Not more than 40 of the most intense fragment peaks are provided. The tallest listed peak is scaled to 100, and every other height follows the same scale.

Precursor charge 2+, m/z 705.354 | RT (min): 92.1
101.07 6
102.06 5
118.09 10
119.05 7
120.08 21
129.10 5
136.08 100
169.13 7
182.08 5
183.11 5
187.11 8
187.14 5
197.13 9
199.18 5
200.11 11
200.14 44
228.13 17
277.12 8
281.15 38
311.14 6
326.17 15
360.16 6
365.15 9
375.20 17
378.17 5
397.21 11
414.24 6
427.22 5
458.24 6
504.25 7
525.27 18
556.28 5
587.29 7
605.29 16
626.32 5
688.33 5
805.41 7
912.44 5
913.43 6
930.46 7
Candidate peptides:
#1 NLFETPVEAQYV (0.99)
Molecular formula: C65H96N14O21
Calculated monoisotopic mass: 1408.6874 Da
Intensity explained: 84%
Bond coverage: 7 of 11
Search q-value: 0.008
Organism: Homo sapiens
Residues the ladder does not order: N1-L2, P6-E8, A9-Q10
Ions assigned: 101.07 imm(Q) | 102.06 imm(E) | 118.09 y1 | 120.08 imm(F) | 136.08 imm(Y) | 169.13 PV-CO internal | 197.13 PV internal | 200.11 AQ internal | 200.14 a2 | 228.13 b2 | 277.12 FE internal | 281.15 y2 | 326.17 PVE internal | 360.16 FET-H2O internal | 375.20 b3 | 378.17 FET internal | 397.21 PVEA internal | 427.22 ETPV internal | 504.25 b4 | 525.27 PVEAQ internal | 587.29 b5-H2O | 605.29 b5 | 688.33 PVEAQY internal | 805.41 y7 | 912.44 b8-H2O | 913.43 b8-NH3 | 930.46 b8

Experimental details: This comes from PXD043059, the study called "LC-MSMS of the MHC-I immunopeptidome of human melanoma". Organism of origin: Homo sapiens. Tissue or cell lysis in CHAPS buffer, MHC I immunoprecipitation with W6/32 antibody beads, acid elution, C18 stage-tip peptide isolation; nanoLC-MS/MS on Orbitrap (Q Exactive HF / HF-X), positive mode, data-dependent acquisition. Protease digestion: not performed.